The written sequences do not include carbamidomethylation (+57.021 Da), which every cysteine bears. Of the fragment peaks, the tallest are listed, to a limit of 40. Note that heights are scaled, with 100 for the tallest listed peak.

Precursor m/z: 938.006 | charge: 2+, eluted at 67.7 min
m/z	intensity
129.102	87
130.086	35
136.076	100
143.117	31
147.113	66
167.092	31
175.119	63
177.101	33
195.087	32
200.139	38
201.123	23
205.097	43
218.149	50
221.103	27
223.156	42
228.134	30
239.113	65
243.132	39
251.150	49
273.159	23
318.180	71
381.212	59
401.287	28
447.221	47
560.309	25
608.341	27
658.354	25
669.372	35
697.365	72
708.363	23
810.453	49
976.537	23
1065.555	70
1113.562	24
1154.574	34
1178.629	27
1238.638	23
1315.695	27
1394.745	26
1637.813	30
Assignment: GFIELHIGASEINLYAK (firm, 99%)
Modified residues: none; Molecular formula: C87H135N21O25; Calculated mass: 1873.9938 Da; Explained intensity: 73%; Backbone bonds with an ion: 11 of 16; Source protein: NAD(P)H-flavin reductase (fre, P0AEN3); Protein positions: 59-75; Neutral mass: 1873.997 Da; Order not fixed by the main ion series: G1-F2, G8-E11, N13-L14
Assignments: 136.076 is Y immonium; 129.102 is y1-H2O; 697.365 is b6; 318.180 is b3; 1065.555 is y10; 147.113 is y1; 381.212 is y3; 218.149 is y2; 810.453 is b7; 251.150 is internal LH; 447.221 is b4; 205.097 is b2; 223.156 is internal LH-CO; 243.132 is internal IE; 200.139 is y2-H2O; 669.372 is a6; 130.086 is y1-NH3; 1154.574 is b11; 177.101 is a2; 228.134 is internal IN; 1178.629 is y11; 608.341 is y5; 1315.695 is y12; 560.309 is b5; 658.354 is y12(2+); 201.123 is y2-NH3

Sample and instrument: The sample comes from Escherichia coli. Proteins were subjected to digestion with trypsin. How were the spectra acquired? On Q Exactive, using HCD.